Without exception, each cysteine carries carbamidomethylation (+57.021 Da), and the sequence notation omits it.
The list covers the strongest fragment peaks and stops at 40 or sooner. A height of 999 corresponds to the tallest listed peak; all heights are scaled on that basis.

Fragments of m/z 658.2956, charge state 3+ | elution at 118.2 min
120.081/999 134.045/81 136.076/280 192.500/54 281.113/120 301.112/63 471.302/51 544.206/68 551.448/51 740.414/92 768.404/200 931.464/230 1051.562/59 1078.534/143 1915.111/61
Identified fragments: y1+ +D at 134.045, y2+ +F at 281.113, b6+ at 768.404, b7+ +Y at 931.464, b8+ +F at 1078.534, internal AGGD at 301.112, imm. F at 120.081, imm. Y at 136.076
Interpretation: YRLTYAYFAGGDAGDAFD - high, 90%
Theoretical neutral mass: 1971.8639 Da; Matched intensity: 83%; Backbone bonds with an ion: 5 of 17; Source protein: Fibrinogen gamma chain (FGG, P02679); Location: 300-317; Organism: Homo sapiens

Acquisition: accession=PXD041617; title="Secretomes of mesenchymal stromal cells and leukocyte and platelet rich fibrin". Sample origin: Homo sapiens. Recorded for this sample: material: L-PRF conditioned medium; extract: conditioned medium, 3 kDa ultrafiltration. The protease used was trypsin. Mass spectrometer: LTQ Orbitrap Elite. Fragmentation method: HCD.